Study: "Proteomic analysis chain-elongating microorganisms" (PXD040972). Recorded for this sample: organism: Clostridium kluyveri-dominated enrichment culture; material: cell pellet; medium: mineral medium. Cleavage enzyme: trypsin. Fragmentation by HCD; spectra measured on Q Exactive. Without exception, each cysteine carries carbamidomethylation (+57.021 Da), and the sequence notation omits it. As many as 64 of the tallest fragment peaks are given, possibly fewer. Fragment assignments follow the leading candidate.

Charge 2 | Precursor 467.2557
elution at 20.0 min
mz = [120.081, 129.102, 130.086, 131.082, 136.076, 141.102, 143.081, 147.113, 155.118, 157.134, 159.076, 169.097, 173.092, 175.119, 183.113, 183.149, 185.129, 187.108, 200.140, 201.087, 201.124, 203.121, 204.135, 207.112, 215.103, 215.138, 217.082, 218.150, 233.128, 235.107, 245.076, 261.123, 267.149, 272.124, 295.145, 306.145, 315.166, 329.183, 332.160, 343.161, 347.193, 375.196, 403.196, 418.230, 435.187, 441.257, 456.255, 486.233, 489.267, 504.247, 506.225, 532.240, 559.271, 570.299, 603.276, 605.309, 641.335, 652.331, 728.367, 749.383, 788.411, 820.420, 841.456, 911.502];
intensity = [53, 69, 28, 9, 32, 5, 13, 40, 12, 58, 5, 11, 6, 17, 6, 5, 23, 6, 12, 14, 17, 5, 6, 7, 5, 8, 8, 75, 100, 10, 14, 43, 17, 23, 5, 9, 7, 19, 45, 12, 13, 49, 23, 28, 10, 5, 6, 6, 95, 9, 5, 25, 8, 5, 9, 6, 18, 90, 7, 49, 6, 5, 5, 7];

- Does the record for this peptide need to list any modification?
  Negative.

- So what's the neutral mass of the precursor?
  By the relation M = (m/z − 1.00728) × 2, M is 932.497 Da.

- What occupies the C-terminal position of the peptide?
  Residue: lysine (K).

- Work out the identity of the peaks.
    129.10 y1-H2O
  130.09 y1-NH3
  136.08 imm Y
  141.10 int(AP-CO)
  143.08 int(AA)
  147.11 y1
  157.13 a2
  169.10 int(AP)
  173.09 int(AE-CO)
  185.13 b2
  200.14 y2-H2O
  201.09 int(AE)
  201.12 y2-NH3
  207.11 int(YA-CO)
  218.15 y2
  233.13 int(PY-CO)
  235.11 int(YA)
  261.12 int(PY)
  272.12 int(AAE)
  306.15 int(YAA)
  329.18 y3-H2O
  332.16 int(APY)
  343.16 int(AAEA)
  347.19 y3
  375.20 y7^2
  403.20 int(APYA)
  418.23 y4
  435.19 int(YAAE)
  489.27 y5
  532.24 int(PYAAE)
  603.28 int(PYAAEA)
  652.33 y6
  749.38 y7
  820.42 y8

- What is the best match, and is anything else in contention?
  LAPYAAEAK
Est. probability: 99%

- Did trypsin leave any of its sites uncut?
  None were missed.

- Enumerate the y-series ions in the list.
  y1, y2, y3, y4, y5, y6, y7 and y8.

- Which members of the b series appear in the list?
  b2.